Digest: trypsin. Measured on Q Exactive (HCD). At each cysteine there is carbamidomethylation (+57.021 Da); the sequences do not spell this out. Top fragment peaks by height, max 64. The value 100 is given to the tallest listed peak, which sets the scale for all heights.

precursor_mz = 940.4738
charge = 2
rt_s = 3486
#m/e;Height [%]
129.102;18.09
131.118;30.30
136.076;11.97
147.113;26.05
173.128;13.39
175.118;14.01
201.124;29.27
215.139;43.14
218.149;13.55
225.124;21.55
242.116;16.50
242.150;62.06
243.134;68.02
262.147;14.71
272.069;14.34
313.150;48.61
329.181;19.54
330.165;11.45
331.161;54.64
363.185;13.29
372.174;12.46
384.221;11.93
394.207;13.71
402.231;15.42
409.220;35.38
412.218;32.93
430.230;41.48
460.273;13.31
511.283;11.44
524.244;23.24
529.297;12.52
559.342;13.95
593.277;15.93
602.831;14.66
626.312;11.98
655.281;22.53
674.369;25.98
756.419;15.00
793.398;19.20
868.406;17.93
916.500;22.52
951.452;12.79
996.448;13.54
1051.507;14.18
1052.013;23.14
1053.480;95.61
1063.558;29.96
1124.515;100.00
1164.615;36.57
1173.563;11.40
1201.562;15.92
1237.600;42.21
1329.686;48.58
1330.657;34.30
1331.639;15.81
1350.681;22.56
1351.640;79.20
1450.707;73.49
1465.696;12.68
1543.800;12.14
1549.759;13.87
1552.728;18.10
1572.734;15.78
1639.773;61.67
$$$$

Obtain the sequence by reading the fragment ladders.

Charge 2+ and m/z 940.4738 put the neutral mass of the precursor at 1878.933 Da.

y ions, from the C-terminus, starting at water plus a proton (19.018):
y1 175.118: +156.100 = R
y2 262.147: +87.029 = S
y3 409.220: +147.073 = F
y4 524.244: +115.024 = D
y5 655.281: +131.037 = M
y7 868.406: +213.125 = possibly G + R, or N + V
y8 996.448: +128.042 = Q
y9 1053.480: +57.032 = G
y10 1124.515: +71.035 = A
y11 1237.600: +113.085 = L/I
y12 1351.640: +114.040 = N
y13 1450.707: +99.067 = V
y14 1549.759: +99.052 = V
End of the y ladder to MH+: 330.18 = an unassigned stretch

Start at 1.007 (a proton) and follow the b series from the N-terminus:
b? 331.161: +330.154 = an unassigned stretch
b? 430.230: +99.069 = V
b? 529.297: +99.067 = V
b? 756.419: +227.122 = possibly A + R, or L/I + N, or Q + V

That gives <gap 330.154>VVNLAGQ<gap 213.125>MDFSR; these steps do not settle the rest. Any L could be I.

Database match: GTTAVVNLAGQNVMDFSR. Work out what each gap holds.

GTTA accounts for the 330.154 gap (calc. 330.154).
NV accounts for the 213.125 gap (calc. 213.111).
The whole peptide comes to 1878.926 Da, against 1878.933 measured.

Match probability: 99%
Peak assignments: 175.118 y1; 242.116 b3-H2O; 262.147 y2; 313.150 b4-H2O; 331.161 b4; 384.221 internal AVVN; 402.231 a5; 409.220 y3; 412.218 b5-H2O; 430.230 b5; 511.283 b6-H2O; 524.244 y4; 529.297 b6; 626.312 b7-NH3; 655.281 y5; 756.419 b8; 868.406 y7; 996.448 y8; 1053.480 y9; 1124.515 y10; 1237.600 y11; 1351.640 y12; 1450.707 y13; 1549.759 y14
Probably co-isolated: LQSSDGETFEIDVEIAK, charge 2, m/z 940.96; its peaks: 147.113 y1; 218.149 y2; 242.150 b2; 329.181 b3; 460.273 y4; 559.342 y5; 674.369 y6; 916.500 y8; 1063.558 y9; 1164.615 y10; 1350.681 y12; 1465.696 y13; 1552.728 y14; 1639.773 y15